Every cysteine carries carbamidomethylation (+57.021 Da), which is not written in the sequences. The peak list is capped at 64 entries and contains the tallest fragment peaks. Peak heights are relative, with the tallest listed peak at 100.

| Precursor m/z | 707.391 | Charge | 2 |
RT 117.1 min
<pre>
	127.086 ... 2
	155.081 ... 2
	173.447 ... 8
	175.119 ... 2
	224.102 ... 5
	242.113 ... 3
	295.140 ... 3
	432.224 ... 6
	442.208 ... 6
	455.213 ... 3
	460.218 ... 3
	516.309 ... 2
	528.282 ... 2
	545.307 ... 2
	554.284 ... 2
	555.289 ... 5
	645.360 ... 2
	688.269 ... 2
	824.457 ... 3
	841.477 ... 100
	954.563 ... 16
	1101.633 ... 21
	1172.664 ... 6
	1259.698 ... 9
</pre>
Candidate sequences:
  GPSAFIPVEEVLR, 99%
Modified residues: none | Matched intensity: 93% | Backbone bonds with an ion: 8 of 12 | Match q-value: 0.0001 | From protein: Sestrin-2 (SESN2, P58004) | Organism: Homo sapiens | Neutral mass: 1412.767 Da | Order not fixed by the main ion series: G1-P2, P7-V8, E10-L12
Matched peaks: 127.086: a(2)+; 155.081: b(2)+; 175.119: y(1)+; 224.102: b(3)-H2O+; 242.113: b(3)+; 295.140: b(4)-H2O+; 432.224: a(5)+; 442.208: b(5)-H2O+; 455.213: internal PVEE; 460.218: b(5)+; 516.309: y(4)+; 554.284: internal PVEEV; 555.289: b(6)-H2O+; 645.360: y(5)+; 824.457: y(7)-NH3+; 841.477: y(7)+; 954.563: y(8)+; 1101.633: y(9)+; 1172.664: y(10)+; 1259.698: y(11)+

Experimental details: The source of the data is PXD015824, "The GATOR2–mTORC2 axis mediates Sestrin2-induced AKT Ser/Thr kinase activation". The sample comes from Homo sapiens. Conditions of this sample: strain: HepG2; material: cell lysate; extract: anti-Flag pull-down; time: 24 h after adenovirus. Cleaved with trypsin. Measured on Orbitrap Fusion (HCD).